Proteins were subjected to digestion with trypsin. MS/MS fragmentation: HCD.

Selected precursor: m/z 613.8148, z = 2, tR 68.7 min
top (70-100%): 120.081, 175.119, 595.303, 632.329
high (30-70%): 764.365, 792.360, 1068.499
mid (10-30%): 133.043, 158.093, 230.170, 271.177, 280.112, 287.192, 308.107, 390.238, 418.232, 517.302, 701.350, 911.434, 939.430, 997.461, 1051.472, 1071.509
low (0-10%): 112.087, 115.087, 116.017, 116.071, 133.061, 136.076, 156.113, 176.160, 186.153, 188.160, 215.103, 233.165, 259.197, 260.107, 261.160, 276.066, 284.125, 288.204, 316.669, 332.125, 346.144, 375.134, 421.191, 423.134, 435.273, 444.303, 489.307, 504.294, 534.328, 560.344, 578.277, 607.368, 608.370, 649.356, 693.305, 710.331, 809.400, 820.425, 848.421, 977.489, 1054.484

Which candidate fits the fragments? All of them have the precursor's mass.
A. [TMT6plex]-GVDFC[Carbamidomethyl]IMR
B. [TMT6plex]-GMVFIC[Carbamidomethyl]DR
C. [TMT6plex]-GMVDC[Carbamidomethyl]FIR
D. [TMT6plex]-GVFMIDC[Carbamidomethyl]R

Choose C, [TMT6plex]-GMVDC[Carbamidomethyl]FIR.

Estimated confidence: confident, 99%
Assigned peaks: immonium R-NH3 (112.09), immonium F (120.08), immonium C(cam) (133.04), y1-NH3 (158.09), y1 (175.12), internal VD (215.10), whole tag (230.17), internal FI-CO (233.17), a1 (259.20), internal FI (261.16), y2-NH3 (271.18), internal DC[Carbamidomethyl] (276.07), internal C[Carbamidomethyl]F-CO (280.11), b1 (287.19), y2 (288.20), internal C[Carbamidomethyl]F (308.11), internal MVD (346.14), internal VDC[Carbamidomethyl] (375.13), a2 (390.24), b2 (418.23), internal C[Carbamidomethyl]FI (421.19), internal DC[Carbamidomethyl]F (423.13), y3 (435.27), a3 (489.31), b3 (517.30), y4-NH3 (578.28), y4 (595.30), b4 (632.33), y5-NH3 (693.31), y5 (710.33), a5 (764.37), b5 (792.36), y6 (809.40), a6 (911.43), b6 (939.43)